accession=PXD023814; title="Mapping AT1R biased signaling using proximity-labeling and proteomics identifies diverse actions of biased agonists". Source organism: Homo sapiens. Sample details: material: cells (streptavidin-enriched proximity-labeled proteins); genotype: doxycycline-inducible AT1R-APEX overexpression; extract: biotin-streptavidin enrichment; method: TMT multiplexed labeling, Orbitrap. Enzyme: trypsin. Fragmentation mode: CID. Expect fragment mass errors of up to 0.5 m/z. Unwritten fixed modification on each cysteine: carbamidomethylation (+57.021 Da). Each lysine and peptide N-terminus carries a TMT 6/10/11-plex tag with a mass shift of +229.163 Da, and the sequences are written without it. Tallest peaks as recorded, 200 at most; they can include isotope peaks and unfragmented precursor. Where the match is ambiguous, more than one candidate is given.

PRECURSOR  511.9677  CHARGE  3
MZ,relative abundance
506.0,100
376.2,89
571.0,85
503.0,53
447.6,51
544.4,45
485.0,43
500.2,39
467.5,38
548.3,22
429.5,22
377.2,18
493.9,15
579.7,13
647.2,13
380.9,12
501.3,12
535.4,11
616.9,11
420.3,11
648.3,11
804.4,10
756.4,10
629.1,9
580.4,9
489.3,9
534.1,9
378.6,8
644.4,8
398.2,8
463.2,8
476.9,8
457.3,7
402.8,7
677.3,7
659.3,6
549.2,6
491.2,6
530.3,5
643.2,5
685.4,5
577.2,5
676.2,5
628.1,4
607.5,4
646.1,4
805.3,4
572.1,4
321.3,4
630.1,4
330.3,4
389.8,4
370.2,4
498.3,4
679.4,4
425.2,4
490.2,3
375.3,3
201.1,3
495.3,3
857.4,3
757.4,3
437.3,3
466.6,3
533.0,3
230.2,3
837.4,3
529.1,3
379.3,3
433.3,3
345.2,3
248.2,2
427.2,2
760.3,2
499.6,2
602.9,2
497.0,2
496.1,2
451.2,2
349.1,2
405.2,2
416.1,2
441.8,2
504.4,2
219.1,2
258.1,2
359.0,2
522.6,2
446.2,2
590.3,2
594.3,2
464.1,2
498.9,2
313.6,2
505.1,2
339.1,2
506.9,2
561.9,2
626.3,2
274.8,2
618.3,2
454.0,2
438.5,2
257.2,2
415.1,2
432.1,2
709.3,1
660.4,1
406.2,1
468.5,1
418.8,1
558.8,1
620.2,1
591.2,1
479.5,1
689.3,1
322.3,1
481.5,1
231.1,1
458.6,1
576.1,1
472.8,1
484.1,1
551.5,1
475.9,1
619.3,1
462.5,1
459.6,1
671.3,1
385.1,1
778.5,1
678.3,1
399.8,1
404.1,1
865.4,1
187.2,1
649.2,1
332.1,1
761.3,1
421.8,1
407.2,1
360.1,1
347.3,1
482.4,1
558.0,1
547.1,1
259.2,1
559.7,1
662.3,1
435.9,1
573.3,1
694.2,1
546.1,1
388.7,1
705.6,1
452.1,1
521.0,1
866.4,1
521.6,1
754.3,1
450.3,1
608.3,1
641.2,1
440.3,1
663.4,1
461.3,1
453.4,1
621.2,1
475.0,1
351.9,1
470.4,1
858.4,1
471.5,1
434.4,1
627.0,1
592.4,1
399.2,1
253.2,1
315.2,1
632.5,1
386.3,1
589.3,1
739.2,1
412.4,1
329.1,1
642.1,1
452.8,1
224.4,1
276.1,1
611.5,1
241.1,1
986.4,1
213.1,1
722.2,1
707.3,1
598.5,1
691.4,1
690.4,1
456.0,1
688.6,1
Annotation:
- 376.2: y1 +K
- 447.6: y2 +A
- 548.3: y3 +T
- 677.3: y4 +E
- 643.2: b5
- 756.4: b6 +L
- 378.6: b6++
- 857.4: b7 +T
- 429.5: b7++
- 493.9: b8++ +E
- 544.4: b9++ +T
- 579.7: b10++ +A
- 380.9: y5-H2O++
- 420.3: b7-H2O++
- 485.0: b8-H2O++
- 535.4: b9-H2O++
- 571.0: b10-H2O++
- 506.0: prec-H2O+++
- 377.2: y1 isotope
- 549.2: y3 isotope
- 678.3: y4 isotope
- 757.4: b6 isotope
- 858.4: b7 isotope
Hits:
1) AEAAALTETAK: confident
PTMs: only the fixed ones
Elemental formula: C61[13C]8H118N14[15N]2O22
Calculated mass: 1532.8816 Da
Precursor error: -0.2 ppm
Share of listed intensity explained: 51%
Cleavages seen: 6 of 10
Protein: ATP-binding cassette sub-family C member 4 (ABCC4, O15439)
Residues: 1279-1289
Observed mass: 1532.881 Da
Residues the ladder does not order: A1-A5